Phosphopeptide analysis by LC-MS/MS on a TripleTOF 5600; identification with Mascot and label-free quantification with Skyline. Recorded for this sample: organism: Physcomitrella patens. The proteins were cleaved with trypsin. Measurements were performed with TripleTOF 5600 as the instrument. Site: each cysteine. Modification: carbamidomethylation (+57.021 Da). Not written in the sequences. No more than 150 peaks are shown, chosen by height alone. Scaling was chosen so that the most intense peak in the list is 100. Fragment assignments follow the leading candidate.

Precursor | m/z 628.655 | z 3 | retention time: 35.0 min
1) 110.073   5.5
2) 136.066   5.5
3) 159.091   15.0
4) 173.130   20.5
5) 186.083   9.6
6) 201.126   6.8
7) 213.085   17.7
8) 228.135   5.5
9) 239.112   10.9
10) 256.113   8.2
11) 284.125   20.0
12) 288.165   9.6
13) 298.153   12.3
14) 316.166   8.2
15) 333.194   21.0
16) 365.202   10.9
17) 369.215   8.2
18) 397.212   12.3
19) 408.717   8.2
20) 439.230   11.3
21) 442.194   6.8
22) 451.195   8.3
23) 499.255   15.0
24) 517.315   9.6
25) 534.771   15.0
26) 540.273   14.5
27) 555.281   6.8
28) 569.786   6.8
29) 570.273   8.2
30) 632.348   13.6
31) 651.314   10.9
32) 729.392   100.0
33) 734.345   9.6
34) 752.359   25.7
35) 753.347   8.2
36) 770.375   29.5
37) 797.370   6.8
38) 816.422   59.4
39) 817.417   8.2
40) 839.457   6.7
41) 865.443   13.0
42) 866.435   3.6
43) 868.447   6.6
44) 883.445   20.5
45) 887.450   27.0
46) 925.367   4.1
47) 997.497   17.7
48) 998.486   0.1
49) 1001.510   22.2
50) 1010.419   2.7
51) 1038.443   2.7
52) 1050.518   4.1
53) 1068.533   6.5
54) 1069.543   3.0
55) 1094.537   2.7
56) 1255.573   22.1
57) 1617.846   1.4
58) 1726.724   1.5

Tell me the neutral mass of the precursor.
Multiplying (m/z − 1.00728) by 3 gives a neutral mass of 1882.943 Da.

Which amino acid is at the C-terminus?
Lysine [K].

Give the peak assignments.
333.194 y2
517.315 y4
632.348 y5
729.392 y6
365.202 y6++
816.422 y7
408.717 y7++
887.450 y8
1001.510 y9
201.126 b2
439.230 b4
540.273 b5
770.375 b7
883.445 b8
997.497 b9
499.255 b9++
1068.533 b10
534.771 b10++
316.166 y2-NH3
651.314 b6-H2O
752.359 b7-H2O
865.443 b8-H2O
1050.518 b10-H2O
173.130 a2
213.085 internal PD
228.135 internal LN
239.112 internal TH
284.125 internal PDA
397.212 internal PDAI
110.073 H immonium
159.091 W immonium
1069.543 b10 isotope

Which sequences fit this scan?
TVTHTETLNASPDAIWK [very strong]

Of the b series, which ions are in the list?
b2, b4, b5, b7, b8, b9 and b10.

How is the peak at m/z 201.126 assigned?
What appears at m/z 201.126 is b2, namely the first 2 residues (TV), charge 1+.